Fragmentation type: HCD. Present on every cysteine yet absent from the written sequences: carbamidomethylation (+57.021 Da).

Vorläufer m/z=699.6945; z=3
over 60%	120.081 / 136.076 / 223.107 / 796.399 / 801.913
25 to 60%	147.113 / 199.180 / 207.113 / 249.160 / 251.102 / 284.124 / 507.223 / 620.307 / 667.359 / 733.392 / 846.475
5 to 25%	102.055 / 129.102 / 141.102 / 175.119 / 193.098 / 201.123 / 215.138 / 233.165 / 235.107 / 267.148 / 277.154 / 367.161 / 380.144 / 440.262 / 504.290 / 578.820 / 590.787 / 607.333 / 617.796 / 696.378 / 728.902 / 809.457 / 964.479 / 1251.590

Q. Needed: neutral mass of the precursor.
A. Multiplying (m/z − 1.00728) by 3 gives a neutral mass of 2096.062 Da.

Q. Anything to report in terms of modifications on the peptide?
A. Modifications to report: none.

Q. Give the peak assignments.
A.
796.399 b6
136.076 immonium Y
620.307 y5
733.392 y6
846.475 y7
667.359 b5
284.124 int PAD
147.113 y1
507.223 y4
129.102 y1-H2O
590.787 b10^2
102.055 immonium E
1251.590 b11
617.796 b11-NH3^2
504.290 b4
964.479 b8

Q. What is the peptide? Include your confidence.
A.
- RLYAYEPADTALLLDNMK 99%

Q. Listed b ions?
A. b4, b5, b6, b8, b10 and b11.

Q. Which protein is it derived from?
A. Anterior gradient protein 2 homolog (AGR2, O95994), residues 148 to 165.